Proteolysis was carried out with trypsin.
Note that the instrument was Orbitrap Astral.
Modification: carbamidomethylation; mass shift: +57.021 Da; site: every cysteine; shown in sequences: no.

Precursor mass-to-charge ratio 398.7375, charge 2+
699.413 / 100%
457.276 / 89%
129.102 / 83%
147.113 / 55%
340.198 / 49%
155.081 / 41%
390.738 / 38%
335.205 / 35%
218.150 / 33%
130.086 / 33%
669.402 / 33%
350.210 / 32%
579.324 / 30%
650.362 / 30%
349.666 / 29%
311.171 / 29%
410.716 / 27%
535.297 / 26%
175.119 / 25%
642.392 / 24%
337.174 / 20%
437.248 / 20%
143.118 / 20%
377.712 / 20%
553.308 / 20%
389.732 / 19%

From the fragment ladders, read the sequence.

The precursor at m/z 398.7375 with charge 2+ has a neutral mass of 795.460 Da.

Reading the y ions from the C-terminus, with water plus a proton (19.018) as the start:
y1 147.113: +128.095 = K
y2 218.150: +71.037 = A
y? 457.276: +239.126 = a stretch of undetermined residues
y? 642.392: +185.116 = a mass that would fit G + K
y? 699.413: +57.021 = G
Last y ion to whole peptide (MH+): 97.05 = P

b series, N-terminal end first, starting from the mass of a proton (1.007):
b2 155.081: +154.074 = a mass that would fit G + P
b4 340.198: +185.117 = a mass that would fit G + K
b5 437.248: +97.050 = P
b7 579.324: +142.076 = a gap consistent with A + A
b8 650.362: +71.038 = A
MH+ less water exceeds the last b ion by 128.10, corresponding to K

Sequence with mass gaps: PG[185.117]P[142.076]AK.

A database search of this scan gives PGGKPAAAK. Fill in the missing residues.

GK weighs 185.116, for the gap of 185.117.
AA weighs 142.074, for the gap of 142.076.
The peptide's calculated mass is 795.460 Da.

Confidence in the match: secure
Peak assignments:
129.102,y1-H2O
130.086,y1-NH3
147.113,y1
155.081,b2
218.150,y2
311.171,int(PAAA)
340.198,b4
350.210,y8++
389.732,precursor-H2O++
437.248,b5
457.276,y5
579.324,b7
642.392,y7
650.362,b8
699.413,y8